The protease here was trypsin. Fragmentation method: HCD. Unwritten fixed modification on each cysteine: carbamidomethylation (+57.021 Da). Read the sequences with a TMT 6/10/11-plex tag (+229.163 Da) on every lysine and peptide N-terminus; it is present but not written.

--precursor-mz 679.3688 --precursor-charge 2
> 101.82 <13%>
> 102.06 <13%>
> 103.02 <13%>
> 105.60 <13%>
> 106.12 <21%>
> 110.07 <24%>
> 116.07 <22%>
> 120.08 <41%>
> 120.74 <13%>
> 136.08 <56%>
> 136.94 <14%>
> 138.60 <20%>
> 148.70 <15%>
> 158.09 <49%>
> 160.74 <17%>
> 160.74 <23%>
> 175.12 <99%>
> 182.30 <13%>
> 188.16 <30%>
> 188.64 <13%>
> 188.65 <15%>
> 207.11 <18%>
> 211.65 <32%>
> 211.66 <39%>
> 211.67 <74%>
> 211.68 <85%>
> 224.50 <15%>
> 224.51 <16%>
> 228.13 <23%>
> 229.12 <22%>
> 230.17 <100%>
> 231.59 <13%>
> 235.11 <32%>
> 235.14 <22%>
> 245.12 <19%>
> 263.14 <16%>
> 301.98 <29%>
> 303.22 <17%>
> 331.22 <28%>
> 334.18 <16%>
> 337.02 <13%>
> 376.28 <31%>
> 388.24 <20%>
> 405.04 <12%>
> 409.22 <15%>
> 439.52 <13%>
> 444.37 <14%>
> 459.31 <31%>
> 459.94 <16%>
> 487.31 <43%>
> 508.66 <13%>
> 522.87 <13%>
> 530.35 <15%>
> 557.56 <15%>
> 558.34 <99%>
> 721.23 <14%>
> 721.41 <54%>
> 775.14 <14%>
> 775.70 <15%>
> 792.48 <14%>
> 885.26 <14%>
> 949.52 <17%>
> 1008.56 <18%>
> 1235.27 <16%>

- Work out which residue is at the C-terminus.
  Residue: arginine (R).

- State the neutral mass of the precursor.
  The calculation (m/z − 1.00728) × 2 returns 1356.723 Da.

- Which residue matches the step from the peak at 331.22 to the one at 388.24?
  They sit 57.02 apart, and that matches glycine (G) (residue mass 57.02).

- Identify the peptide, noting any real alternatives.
  TGVAYVEFSR
Match confidence: very strong
Next best: nothing close

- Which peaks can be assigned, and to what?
  intact tag = 230.17, y1 = 175.12, b4 = 558.34, imm Y = 136.08, b5 = 721.41, y1-NH3 = 158.09, b3 = 487.31, imm F = 120.08, a3 = 459.31, b1 = 331.22, internal GVA = 228.13, b2 = 388.24, y2-NH3 = 245.12, a1 = 303.22, b7 = 949.52, internal VAY = 334.18, a4 = 530.35, y3 = 409.22, imm E = 102.06

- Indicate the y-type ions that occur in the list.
  y1 and y3.